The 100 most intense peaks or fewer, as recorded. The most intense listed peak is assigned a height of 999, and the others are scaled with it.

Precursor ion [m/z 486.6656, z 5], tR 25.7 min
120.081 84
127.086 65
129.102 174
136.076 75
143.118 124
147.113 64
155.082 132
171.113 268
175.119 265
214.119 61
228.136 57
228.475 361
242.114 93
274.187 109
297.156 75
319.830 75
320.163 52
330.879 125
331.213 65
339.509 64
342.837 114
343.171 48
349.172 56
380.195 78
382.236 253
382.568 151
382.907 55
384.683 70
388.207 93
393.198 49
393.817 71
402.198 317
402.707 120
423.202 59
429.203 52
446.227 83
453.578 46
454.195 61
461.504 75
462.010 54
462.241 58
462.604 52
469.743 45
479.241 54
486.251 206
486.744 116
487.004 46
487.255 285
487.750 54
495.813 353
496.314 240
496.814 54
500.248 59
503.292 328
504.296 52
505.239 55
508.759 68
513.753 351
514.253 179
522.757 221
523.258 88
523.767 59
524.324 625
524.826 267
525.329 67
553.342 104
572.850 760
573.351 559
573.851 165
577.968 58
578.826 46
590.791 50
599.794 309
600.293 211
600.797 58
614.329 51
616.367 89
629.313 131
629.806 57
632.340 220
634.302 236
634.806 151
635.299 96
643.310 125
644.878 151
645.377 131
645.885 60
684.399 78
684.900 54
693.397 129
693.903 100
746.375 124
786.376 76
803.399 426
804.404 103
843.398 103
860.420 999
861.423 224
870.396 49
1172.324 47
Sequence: RHRDTHPGSPGSPGPALRPLPAR (confidence 98%)
Modifications: none | Molecular formula: C104H169N39O29 | Precursor mass error: -1.3 ppm | Protein: Zinc finger protein 444 (ZNF444, Q8N0Y2) | Protein positions: 224-246 | Organism: Homo sapiens | Precursor neutral mass: 2428.292 Da
Annotated peaks:
127.086  internal-PG-CO
155.082  internal-PG
175.119  y1
242.114  internal-PGS
319.830  b8 3+
320.163  b8 3+ isotope
330.879  y9 3+
331.213  y9 3+ isotope
382.236  y11 3+
382.568  y11 3+ isotope
393.198  b6-H2O 2+
462.604  y14 3+
479.241  b8 2+
495.813  y9 2+
496.314  y9 2+ isotope
496.814  y9 2+ 2nd isotope
513.753  b9-H2O 2+
514.253  b9-H2O 2+ isotope
522.757  b9 2+
523.258  b9 2+ isotope
524.324  y10 2+
524.826  y10 2+ isotope
525.329  y10 2+ 2nd isotope
553.342  y5
572.850  y11 2+
573.351  y11 2+ isotope
573.851  y11 2+ 2nd isotope
590.791  b11-H2O 2+
599.794  b11 2+
600.293  b11 2+ isotope
600.797  b11 2+ 2nd isotope
616.367  y12 2+
634.302  b12-H2O 2+
634.806  b12-H2O 2+ isotope
643.310  b12 2+
644.878  y13 2+
645.377  y13 2+ isotope
684.399  y14-H2O 2+
684.900  y14-H2O 2+ isotope
693.397  y14 2+
693.903  y14 2+ isotope
786.376  b6-NH3
803.399  b6
804.404  b6 isotope

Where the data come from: The sample was prepared from Homo sapiens. Conditions of this sample: strain: HEK-293T; material: nuclear extract; extract: mNeonGreen-Trap immunoprecipitation. The proteins were cleaved with trypsin. Precursors were fragmented using HCD; instrument: Orbitrap Exploris 480.